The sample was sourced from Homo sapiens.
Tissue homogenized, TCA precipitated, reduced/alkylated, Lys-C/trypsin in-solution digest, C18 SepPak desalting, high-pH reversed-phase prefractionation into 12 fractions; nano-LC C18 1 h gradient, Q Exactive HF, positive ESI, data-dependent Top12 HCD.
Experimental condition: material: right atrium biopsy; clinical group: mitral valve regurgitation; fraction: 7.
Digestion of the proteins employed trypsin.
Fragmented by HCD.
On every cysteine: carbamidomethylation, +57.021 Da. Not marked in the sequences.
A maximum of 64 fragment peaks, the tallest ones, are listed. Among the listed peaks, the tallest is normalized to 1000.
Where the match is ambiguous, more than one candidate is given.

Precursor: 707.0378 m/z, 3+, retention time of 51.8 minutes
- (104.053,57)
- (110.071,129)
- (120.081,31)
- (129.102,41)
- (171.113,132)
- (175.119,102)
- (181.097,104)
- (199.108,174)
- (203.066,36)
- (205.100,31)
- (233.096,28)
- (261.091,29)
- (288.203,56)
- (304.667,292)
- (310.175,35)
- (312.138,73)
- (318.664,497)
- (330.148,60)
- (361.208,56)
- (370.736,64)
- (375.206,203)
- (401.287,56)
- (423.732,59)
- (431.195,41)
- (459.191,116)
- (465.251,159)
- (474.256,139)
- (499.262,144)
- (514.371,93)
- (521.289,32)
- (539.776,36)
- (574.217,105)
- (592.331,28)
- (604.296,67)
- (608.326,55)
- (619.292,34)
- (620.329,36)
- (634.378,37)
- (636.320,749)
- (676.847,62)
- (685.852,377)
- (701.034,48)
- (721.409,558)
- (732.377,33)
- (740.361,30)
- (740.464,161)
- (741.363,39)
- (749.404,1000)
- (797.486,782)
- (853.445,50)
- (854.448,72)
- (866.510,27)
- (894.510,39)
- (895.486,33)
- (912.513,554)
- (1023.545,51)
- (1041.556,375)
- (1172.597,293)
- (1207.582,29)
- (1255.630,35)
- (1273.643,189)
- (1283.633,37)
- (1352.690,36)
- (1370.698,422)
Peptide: DRNLHIPTMEN[+0.9840]GPELILR (confidence 99%)
Modifications: deamidation on N11; Molecular formula: C91H151N27O29S; Monoisotopic mass: 2118.0892 Da; Precursor error: +1.1 ppm; Share of listed intensity explained: 90%; Residues whose order the peaks leave open: D1-L4, P13-E14
Marked peaks:
* 104.053 = Imm-M
* 110.071 = Imm-H
* 171.113 = internal PT-CO
* 175.119 = y1
* 181.097 = internal PT-H2O
* 199.108 = internal PT
* 205.100 = internal TM-CO
* 233.096 = internal TM
* 261.091 = internal ME
* 288.203 = y2
* 312.138 = internal PTM-H2O
* 318.664 = b5²⁺
* 330.148 = internal PTM
* 370.736 = y6²⁺
* 375.206 = b6²⁺
* 401.287 = y3
* 423.732 = b7²⁺
* 459.191 = internal PTME
* 465.251 = b8-H2O²⁺
* 474.256 = b8²⁺
* 499.262 = b4
* 514.371 = y4
* 539.776 = b9²⁺
* 574.217 = internal PTMEN[+0.9840]
* 604.296 = b10²⁺
* 608.326 = a5
* 619.292 = b5-NH3
* 636.320 = b5
* 676.847 = y12-H2O²⁺
* 685.852 = y12²⁺
* 701.034 = prec-H2O³⁺
* 721.409 = a6
* 732.377 = b6-NH3
* 740.464 = y6
* 749.404 = b6
* 797.486 = y7
* 894.510 = y8-H2O
* 895.486 = y8-NH3
* 912.513 = y8
* 1023.545 = y9-H2O
* 1041.556 = y9
* 1172.597 = y10
* 1207.582 = b10
* 1255.630 = y11-H2O
* 1273.643 = y11
* 1352.690 = y12-H2O
* 1370.698 = y12